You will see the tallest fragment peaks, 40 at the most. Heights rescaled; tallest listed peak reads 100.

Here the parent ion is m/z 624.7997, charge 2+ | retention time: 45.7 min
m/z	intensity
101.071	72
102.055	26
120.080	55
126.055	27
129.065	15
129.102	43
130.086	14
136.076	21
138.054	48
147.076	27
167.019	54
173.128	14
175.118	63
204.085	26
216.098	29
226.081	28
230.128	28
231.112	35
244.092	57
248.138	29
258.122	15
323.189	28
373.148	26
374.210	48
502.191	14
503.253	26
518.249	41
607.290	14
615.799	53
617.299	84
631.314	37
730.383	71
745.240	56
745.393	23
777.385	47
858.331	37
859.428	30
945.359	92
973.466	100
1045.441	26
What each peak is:
y1 +R	175.118
y3 +AQ	374.210
y4 +E	503.253
y5 +N	617.299
y6 +L	730.383
y7 +E	859.428
y8 +N	973.466
b2-H2O	258.122
b3-NH3	373.148
b4-NH3	502.191
a1	101.071
a2	248.138
parent-H2O 2+	615.799
internal NE-CO	216.098
internal NE-H2O	226.081
internal NE	244.092
immonium E	102.055
immonium F	120.080
Likeliest peptide: QFNELNEAQR
Chance of being right: 0.99
Next best: none in contention
Chemical formula: C52H81N17O19
Theoretical neutral mass: 1247.5895 Da
Matched intensity: 52%
Bonds covered: 7 of 9
Protein: ParB family protein (VC_A1114, Q9KKJ3)
Taxon: Vibrio cholerae
Order not fixed by the main ion series: Q1-F2, A8-Q9

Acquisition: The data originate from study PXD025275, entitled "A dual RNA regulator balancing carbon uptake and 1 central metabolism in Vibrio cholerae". This one is from Vibrio cholerae O1 biovar El Tor str. N16961. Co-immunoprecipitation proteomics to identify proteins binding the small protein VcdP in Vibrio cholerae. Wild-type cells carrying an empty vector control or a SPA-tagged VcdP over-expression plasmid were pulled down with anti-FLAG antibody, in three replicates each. Recorded for this sample: material: cell lysate immunoprecipitate; genotype: wild type with empty vector control; treatment: anti-FLAG pull-down; medium: LB; time: mid-log phase. Digest: trypsin. Data were collected with HCD fragmentation on Q Exactive Plus.